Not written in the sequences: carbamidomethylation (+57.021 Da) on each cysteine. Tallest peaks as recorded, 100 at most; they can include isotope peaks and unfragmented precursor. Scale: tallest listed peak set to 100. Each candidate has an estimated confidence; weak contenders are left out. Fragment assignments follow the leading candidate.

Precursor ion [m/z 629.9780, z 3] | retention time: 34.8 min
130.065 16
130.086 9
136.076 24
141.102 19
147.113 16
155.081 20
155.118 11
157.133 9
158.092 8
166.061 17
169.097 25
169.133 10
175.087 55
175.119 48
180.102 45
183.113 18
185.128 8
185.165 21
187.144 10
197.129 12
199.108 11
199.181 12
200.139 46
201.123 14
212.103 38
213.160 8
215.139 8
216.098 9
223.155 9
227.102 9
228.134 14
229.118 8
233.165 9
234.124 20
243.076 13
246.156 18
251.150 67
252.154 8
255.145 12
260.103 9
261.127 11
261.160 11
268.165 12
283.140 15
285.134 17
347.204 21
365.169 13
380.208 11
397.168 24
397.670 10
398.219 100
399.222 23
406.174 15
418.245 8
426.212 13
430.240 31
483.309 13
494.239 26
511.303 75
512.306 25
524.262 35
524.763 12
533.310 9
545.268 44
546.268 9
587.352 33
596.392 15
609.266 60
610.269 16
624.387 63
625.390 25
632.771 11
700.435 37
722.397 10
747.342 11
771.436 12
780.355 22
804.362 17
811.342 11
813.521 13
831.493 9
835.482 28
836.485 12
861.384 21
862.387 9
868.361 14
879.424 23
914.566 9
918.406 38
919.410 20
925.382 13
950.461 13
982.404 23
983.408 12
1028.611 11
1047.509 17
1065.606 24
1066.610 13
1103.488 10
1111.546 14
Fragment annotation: 175.119 y1 | 246.156 y2 | 347.204 y3 | 494.239 y4 | 609.266 y5 | 811.342 y6 | 406.174 y6^2 | 868.361 y7 | 925.382 y8 | 982.404 y9 | 632.771 y13^2 | 251.150 b2 | 398.219 b3 | 511.303 b4 | 624.387 b5 | 835.482 b8 | 418.245 b8^2 | 158.092 y1-17 | 430.240 y4-64 | 545.268 y5-64 | 747.342 y6-64 | 397.168 y6-18^2 | 804.362 y7-64 | 861.384 y8-64 | 918.406 y9-64 | 1103.488 y12-64 | 380.208 b3-18 | 223.155 a2 | 483.309 a4 | 596.392 a5 | 212.103 int PGG | 268.165 int IPG | 283.140 int PGGA | 252.154 b2 iso1 | 397.670 y6-18^2 iso1 | 399.222 b3 iso1 | 512.306 b4 iso1 | 546.268 y5-64 iso1 | 610.269 y5 iso1 | 625.390 b5 iso1 | 836.485 b8 iso1 | 862.387 y8-64 iso1 | 919.410 y9-64 iso1 | 983.408 y9 iso1
Sequences that fit:
- IHFIIPGGAGGGW[+15.9949]DM[+15.9949]TAR, 0.90
Modified residues: oxidation on W13 and oxidation on M15 | Elemental formula: C84H126N24O24S | Calculated monoisotopic mass: 1886.9098 Da | Mass error: +1.3 ppm | Matched intensity: 54% | Backbone bonds with an ion: 14 of 17 | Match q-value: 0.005 | Source protein: Exported protein (VSAL_I2192, B6EIK7) | Position in protein: 35-52

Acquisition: The sample was prepared from Aliivibrio salmonicida LFI1238. Sample conditions: strain: LFI1238; medium: minimal medium with 1% beta-chitin as sole carbon source; time: mid-exponential phase. Proteins were digested with trypsin. These are HCD spectra acquired on Q Exactive.